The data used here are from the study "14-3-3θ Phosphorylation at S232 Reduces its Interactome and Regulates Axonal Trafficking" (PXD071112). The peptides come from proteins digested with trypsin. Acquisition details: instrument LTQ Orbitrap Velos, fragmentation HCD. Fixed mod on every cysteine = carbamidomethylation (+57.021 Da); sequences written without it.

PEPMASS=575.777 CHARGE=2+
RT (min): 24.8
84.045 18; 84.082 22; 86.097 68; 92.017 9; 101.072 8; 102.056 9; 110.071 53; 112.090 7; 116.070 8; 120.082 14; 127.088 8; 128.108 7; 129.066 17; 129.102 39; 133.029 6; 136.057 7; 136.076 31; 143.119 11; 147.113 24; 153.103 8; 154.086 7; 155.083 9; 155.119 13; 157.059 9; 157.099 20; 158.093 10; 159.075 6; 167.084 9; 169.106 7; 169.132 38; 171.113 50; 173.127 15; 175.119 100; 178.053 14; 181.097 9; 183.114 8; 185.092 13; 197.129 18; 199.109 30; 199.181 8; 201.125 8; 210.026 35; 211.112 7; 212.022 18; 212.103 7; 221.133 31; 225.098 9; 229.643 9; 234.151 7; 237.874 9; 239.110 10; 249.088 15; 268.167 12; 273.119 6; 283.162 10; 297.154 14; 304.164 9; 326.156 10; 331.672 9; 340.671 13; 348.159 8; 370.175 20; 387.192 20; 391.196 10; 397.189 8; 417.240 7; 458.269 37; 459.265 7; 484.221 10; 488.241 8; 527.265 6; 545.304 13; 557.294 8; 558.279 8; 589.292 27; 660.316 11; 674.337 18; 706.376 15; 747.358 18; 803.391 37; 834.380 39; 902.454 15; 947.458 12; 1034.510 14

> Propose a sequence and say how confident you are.
M[Oxidation]TVEEQLER (confidence 99%)

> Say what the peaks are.
175.119: y1; 86.097: immonium L/I; 803.391: y6; 674.337: y5; 84.045: immonium E-H2O; 902.454: y7; 249.088: b2; 545.304: y4; 185.092: b2-CH4SO; 158.093: y1-NH3; 102.056: immonium E; 304.164: y2; 348.159: b3; 101.072: immonium Q; 417.240: y3
Apparently also in the isolation window: TPVASTHSISSATTPDR, 3+, precursor 576.62. Ions: 199.109: b2; 557.294: b6; 589.292: y5; 747.358: y7; 1034.510: y10